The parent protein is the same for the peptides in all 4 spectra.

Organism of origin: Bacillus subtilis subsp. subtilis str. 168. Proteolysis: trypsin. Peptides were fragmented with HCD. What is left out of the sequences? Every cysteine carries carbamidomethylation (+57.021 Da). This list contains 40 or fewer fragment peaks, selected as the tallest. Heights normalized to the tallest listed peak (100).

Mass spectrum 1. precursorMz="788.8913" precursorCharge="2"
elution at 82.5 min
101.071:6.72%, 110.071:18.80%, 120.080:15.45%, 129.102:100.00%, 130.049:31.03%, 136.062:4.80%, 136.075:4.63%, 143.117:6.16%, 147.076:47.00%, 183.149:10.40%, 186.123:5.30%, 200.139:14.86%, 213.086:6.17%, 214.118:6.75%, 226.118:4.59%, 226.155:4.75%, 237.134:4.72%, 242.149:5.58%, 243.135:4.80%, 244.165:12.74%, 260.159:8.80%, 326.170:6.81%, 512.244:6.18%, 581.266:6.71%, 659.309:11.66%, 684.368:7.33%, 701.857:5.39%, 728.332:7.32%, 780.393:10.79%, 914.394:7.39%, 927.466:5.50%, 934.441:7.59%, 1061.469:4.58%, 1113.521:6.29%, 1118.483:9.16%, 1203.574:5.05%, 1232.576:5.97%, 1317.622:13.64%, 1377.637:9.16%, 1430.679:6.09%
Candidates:
1. AKGGTEVHFGEFGIQ: 0.99
Assigned peaks: Imm-Q 101.071, Imm-H 110.071, Imm-F 120.080, y(1)-NH3 130.049, y(1) 147.076, internal KG 186.123, b(2) 200.139, internal VH 237.134, y(2)-H2O 242.149, y(2)-NH3 243.135, y(2) 260.159, b(13)(2+) 659.309, b(8) 780.393, b(9) 927.466, y(8) 934.441, b(11) 1113.521, b(13) 1317.622, y(13) 1377.637, b(14) 1430.679

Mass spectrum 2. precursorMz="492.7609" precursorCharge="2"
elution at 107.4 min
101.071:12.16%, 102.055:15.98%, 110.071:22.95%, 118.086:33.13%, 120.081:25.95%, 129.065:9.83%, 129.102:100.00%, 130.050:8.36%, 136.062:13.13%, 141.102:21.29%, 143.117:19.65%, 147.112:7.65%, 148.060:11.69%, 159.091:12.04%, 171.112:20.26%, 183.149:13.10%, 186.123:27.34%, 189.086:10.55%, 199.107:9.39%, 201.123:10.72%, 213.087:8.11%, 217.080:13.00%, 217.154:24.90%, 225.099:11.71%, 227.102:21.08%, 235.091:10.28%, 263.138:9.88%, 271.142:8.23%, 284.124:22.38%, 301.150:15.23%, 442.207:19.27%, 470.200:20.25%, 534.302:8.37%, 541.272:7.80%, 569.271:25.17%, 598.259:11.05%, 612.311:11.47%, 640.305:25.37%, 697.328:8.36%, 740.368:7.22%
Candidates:
1. GAPEGWVAVV: 0.99
Assigned peaks: a(2) 101.071, Imm-E 102.055, y(1) 118.086, b(2) 129.065, Imm-W 159.091, y(2) 217.154, b(6) 598.259, b(7) 697.328

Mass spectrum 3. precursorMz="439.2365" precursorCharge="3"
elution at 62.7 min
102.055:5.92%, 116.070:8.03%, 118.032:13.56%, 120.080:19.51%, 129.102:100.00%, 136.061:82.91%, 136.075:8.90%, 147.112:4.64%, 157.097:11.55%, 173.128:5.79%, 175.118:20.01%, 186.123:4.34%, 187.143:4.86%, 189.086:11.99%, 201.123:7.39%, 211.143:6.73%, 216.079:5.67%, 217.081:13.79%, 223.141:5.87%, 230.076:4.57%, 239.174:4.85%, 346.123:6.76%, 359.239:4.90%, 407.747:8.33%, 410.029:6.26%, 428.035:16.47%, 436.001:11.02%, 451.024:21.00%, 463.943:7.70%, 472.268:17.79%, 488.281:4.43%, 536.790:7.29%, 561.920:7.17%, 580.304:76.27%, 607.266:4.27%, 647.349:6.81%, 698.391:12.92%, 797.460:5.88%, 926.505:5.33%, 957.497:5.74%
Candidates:
1. GVSEEVAREALR: 0.99
Assigned peaks: Imm-E 102.055, a(2) 129.102, b(2) 157.097, y(1) 175.118, internal SE-CO 189.086, internal SE 217.081, internal SEE 346.123, y(3) 359.239, y(7)(2+) 407.747, y(8)(2+) 472.268, y(4) 488.281, y(9)(2+) 536.790, y(10)(2+) 580.304, y(6)-NH3 698.391, y(7)-NH3 797.460, y(8)-NH3 926.505

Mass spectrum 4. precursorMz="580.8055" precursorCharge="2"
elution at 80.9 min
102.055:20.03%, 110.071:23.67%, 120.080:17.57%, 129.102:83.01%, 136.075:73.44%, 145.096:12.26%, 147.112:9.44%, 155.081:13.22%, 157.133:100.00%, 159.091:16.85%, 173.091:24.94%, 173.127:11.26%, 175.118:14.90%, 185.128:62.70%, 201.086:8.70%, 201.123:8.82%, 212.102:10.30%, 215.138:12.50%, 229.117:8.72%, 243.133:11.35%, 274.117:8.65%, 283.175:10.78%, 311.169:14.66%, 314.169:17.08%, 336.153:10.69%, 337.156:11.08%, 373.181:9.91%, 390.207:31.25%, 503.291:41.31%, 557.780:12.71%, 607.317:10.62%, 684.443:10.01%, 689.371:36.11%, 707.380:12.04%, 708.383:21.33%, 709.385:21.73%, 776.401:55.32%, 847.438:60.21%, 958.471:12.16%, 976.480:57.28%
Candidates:
1. ALEASWITNR: 0.99
Assigned peaks: Imm-E 102.055, a(2) 157.133, Imm-W 159.091, internal EA-CO 173.091, y(1) 175.118, b(2) 185.128, internal EA 201.086, internal IT 215.138, internal LE 243.133, internal SW 274.117, b(3) 314.169, y(3)-NH3 373.181, y(3) 390.207, y(4) 503.291, y(5) 689.371, y(6) 776.401, y(7) 847.438, y(8)-H2O 958.471, y(8) 976.480

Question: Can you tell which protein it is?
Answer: Large ribosomal subunit protein uL16 (rplP, P14577).

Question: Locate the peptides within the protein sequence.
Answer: AKGGTEVHFGEFGIQ (21-35), ALEASWITNR (36-45), GAPEGWVAVV (88-97), GVSEEVAREALR (108-119).

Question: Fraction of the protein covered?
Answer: Sequence coverage: 47/144 residues, 33%.